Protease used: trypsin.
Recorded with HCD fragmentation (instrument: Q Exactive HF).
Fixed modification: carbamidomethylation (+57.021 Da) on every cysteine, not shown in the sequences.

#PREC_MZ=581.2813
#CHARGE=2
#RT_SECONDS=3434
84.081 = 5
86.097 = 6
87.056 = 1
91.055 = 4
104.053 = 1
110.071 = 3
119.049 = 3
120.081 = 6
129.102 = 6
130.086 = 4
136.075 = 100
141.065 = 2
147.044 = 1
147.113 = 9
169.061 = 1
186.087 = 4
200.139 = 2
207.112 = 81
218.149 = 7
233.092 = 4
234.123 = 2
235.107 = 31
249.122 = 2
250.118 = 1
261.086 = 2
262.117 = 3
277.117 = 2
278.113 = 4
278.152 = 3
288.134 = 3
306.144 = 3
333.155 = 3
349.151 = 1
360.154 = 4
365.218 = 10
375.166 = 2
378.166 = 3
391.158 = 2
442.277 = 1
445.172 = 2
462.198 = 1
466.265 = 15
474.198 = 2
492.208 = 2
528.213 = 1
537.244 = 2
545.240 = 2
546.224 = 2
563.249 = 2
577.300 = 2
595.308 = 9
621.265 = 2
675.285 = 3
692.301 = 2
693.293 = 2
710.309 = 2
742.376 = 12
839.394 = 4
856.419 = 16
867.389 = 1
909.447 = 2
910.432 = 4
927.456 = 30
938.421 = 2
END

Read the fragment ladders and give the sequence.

For precursor m/z 581.2813 and charge 2+: neutral mass 1160.548 Da.

Reading the y ions from the C-terminus, with water plus a proton (19.018) as the start:
y1 147.113: +128.095 = K
y2 218.149: +71.036 = A
y3 365.218: +147.069 = F
y4 466.265: +101.047 = T
y5 595.308: +129.043 = E
y6 742.376: +147.068 = F
y7 856.419: +114.043 = N
y8 927.456: +71.037 = A
Going from the last y ion to the whole peptide (MH+): 234.10 = tentatively A + Y, or F + S, or H + P, order unknown

b ions: N-terminus first, starting mass one proton (1.007):
b2 235.107: +234.100 = tentatively A + Y, or F + S, or H + P, order unknown
b3 306.144: +71.037 = A

Reading, N- to C-terminus: [234.100]ANFETFAK (unresolved stretches are given as masses).

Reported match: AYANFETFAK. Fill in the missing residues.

234.100 = AY (calculated 234.100)
The whole peptide comes to 1160.550 Da, against 1160.548 measured.

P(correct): 99%
Annotation: 136.075 Imm-Y, 207.112 a2, 235.107 b2, 927.456 y8, 856.419 y7, 466.265 y4, 742.376 y6, 365.218 y3, 595.308 y5, 147.113 y1, 218.149 y2, 129.102 y1-H2O, 120.081 Imm-F, 84.081 Imm-K-NH3, 130.086 y1-NH3, 186.087 internal-AN, 910.432 y8-NH3, 839.394 y7-NH3, 360.154 internal-FET-H2O, 306.144 b3, 262.117 internal-NF, 333.155 internal-ANF, 378.166 internal-FET, 278.152 a3, 288.134 b3-H2O, 577.300 y5-H2O, 200.139 y2-H2O, 277.117 internal-FE, 492.208 internal-NFET, 391.158 internal-NFE, 234.123 internal-NF-CO, 249.122 internal-TF, 909.447 y8-H2O, 462.198 internal-ANFE, 349.151 internal-YAN, 87.056 Imm-N